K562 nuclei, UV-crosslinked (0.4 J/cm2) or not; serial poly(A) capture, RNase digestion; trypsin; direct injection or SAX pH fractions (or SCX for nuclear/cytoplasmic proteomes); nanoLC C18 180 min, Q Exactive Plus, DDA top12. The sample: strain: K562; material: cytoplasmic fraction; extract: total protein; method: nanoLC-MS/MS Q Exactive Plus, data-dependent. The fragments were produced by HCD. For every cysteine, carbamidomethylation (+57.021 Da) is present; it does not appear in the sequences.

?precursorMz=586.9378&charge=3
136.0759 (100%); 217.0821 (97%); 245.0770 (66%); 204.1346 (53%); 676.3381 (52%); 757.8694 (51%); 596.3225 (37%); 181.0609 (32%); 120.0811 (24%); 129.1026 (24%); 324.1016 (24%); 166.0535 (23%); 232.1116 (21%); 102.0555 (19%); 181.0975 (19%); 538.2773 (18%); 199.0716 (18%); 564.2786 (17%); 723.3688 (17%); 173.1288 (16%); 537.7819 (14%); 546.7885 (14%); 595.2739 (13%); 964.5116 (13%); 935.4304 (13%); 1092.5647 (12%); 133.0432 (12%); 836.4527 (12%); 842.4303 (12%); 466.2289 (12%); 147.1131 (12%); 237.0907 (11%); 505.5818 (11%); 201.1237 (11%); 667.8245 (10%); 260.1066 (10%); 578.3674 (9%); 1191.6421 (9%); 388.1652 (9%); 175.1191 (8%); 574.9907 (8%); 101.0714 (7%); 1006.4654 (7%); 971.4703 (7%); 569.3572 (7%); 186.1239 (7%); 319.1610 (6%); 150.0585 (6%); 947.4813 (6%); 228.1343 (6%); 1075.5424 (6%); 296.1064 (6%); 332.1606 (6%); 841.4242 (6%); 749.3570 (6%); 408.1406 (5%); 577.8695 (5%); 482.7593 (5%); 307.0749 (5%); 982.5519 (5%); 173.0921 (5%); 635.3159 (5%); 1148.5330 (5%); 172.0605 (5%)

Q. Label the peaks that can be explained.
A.
y1 147.1131
y2 204.1346
y3 319.1610
y4 466.2289
y5 595.2739
y6 723.3688
y7 836.4527
y8 964.5116
y8^2 482.7593
y9 1092.5647
y9^2 546.7885
y10 1191.6421
y10^2 596.3225
y11^2 676.3381
y12^2 757.8694
y12^3 505.5818
b2 245.0770
b3 408.1406
y1-H2O 129.1026
y2-H2O 186.1239
y8-NH3 947.4813
y9-NH3 1075.5424
y9-H2O^2 537.7819
y9-NH3^2 538.2773
y11-NH3^2 667.8245
y12-NH3^2 749.3570
a2 217.0821
int(VQ) 228.1343
int(CV-CO) 232.1116
int(CV) 260.1066
int(YC-CO) 296.1064
int(YC) 324.1016
int(CVQ) 388.1652
immonium Q 101.0714
immonium E 102.0555
immonium F 120.0811
immonium C(cam) 133.0432
immonium Y 136.0759

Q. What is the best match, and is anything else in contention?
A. DEYCVQQLKEFDGK, 99%